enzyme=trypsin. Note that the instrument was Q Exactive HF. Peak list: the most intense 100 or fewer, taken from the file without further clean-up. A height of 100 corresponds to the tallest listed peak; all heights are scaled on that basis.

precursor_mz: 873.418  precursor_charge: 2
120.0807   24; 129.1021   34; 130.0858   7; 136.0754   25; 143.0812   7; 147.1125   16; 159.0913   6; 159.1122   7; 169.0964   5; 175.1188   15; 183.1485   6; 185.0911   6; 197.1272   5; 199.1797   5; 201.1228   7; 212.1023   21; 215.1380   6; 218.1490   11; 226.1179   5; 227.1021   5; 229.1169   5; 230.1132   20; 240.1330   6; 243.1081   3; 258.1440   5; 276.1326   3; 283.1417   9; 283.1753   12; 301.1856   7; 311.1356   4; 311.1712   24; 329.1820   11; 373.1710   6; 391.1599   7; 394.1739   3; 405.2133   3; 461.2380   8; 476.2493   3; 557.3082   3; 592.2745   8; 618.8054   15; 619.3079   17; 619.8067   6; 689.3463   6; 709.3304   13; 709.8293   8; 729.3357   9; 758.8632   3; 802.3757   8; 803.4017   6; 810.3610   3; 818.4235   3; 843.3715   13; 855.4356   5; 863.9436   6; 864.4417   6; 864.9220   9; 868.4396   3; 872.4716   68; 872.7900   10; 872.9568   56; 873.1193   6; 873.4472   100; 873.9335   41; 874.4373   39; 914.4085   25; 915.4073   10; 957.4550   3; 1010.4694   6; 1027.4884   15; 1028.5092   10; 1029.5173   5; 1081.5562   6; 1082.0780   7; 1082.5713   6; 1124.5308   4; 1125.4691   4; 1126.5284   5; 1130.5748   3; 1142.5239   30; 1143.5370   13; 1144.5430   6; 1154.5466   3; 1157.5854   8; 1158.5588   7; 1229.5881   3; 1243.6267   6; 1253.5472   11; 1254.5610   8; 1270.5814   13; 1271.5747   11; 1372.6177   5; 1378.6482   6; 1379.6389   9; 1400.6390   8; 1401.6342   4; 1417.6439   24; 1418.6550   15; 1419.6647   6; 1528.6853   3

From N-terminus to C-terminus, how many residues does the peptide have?
It contains 16 residues.

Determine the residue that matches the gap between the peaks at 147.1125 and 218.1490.
For a gap of 71.0365, the match is alanine (A), with residue mass 71.0371.

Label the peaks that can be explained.
120.0807 -> immonium F, 129.1021 -> y1-H2O, 130.0858 -> y1-NH3, 143.0812 -> b2, 147.1125 -> y1, 201.1228 -> y2-NH3, 212.1023 -> b3-H2O, 218.1490 -> y2, 229.1169 -> internal DI, 230.1132 -> b3, 240.1330 -> internal ASV-H2O, 258.1440 -> internal ASV, 276.1326 -> internal FQ, 301.1856 -> a4, 311.1712 -> b4-H2O, 329.1820 -> b4, 391.1599 -> internal FQD, 405.2133 -> internal ASVF, 461.2380 -> y4, 476.2493 -> b5, 592.2745 -> y5, 709.3304 -> y12 2+, 709.8293 -> y12 2+ iso1, 729.3357 -> y6, 758.8632 -> y13 2+, 802.3757 -> y14 2+, 843.3715 -> y7, 914.4085 -> y8, 915.4073 -> y8 iso1, 1010.4694 -> y9-NH3, 1027.4884 -> y9, 1124.5308 -> y10-H2O, 1142.5239 -> y10, 1143.5370 -> y10 iso1, 1144.5430 -> y10 iso2, 1154.5466 -> b11, 1253.5472 -> y11-NH3, 1254.5610 -> y11-NH3 iso1, 1270.5814 -> y11, 1271.5747 -> y11 iso1, 1400.6390 -> y12-NH3, 1401.6342 -> y12-NH3 iso1, 1417.6439 -> y12, 1418.6550 -> y12 iso1, 1419.6647 -> y12 iso2, 1528.6853 -> b14

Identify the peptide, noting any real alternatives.
AASVFQDIANHMNEAK (almost certain)

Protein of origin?
Laminin subunit alpha (A0A7M7Q8R6), residues 2459 to 2474.